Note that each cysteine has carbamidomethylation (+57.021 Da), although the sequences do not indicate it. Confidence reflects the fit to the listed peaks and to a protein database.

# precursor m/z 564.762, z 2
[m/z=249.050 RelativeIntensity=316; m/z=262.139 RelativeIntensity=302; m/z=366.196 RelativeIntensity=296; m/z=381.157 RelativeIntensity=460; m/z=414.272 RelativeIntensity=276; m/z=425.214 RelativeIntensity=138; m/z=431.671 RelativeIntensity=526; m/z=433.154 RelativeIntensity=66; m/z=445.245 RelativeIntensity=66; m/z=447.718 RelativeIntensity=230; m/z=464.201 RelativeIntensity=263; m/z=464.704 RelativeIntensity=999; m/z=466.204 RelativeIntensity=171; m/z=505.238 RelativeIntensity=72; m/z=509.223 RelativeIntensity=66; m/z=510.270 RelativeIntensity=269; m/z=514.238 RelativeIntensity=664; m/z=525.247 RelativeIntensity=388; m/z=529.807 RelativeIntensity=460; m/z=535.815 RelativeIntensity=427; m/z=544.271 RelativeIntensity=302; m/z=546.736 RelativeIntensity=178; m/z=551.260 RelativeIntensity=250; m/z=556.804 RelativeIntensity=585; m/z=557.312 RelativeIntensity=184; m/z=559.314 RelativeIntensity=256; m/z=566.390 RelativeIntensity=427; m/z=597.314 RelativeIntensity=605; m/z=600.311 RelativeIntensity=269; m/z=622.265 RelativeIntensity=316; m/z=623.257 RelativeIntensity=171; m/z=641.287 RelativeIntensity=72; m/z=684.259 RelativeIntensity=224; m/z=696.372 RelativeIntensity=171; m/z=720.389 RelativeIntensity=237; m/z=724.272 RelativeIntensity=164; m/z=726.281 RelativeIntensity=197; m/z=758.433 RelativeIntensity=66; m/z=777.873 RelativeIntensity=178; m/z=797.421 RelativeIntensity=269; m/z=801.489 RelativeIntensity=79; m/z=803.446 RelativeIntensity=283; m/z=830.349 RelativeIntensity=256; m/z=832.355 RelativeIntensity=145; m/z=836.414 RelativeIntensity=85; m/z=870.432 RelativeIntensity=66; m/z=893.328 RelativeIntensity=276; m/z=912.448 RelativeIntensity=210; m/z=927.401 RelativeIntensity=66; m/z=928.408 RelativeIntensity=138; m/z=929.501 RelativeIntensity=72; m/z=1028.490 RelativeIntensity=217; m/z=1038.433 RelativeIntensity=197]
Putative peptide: TDDTVSTHPR (highly likely)
Molecular formula: C45H73N15O19
Protein match: Uridine kinase (udk, A0A1G5I4F7)
Observed mass: 1127.509 Da
Annotated peaks: y9^2 (514.238), y5 (597.314), y4 (510.270), y7 (797.421), y8-H2O^2 (447.718), y8 (912.448), y6 (696.372), y9-H2O^2 (505.238), b4 (433.154)

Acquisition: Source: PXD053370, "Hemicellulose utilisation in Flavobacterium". The sample derives from Flavobacterium sp. F52. Conditions of this sample: material: whole cells; medium: minimal A medium with glucose. The proteins underwent trypsin digestion. Run on Orbitrap Fusion.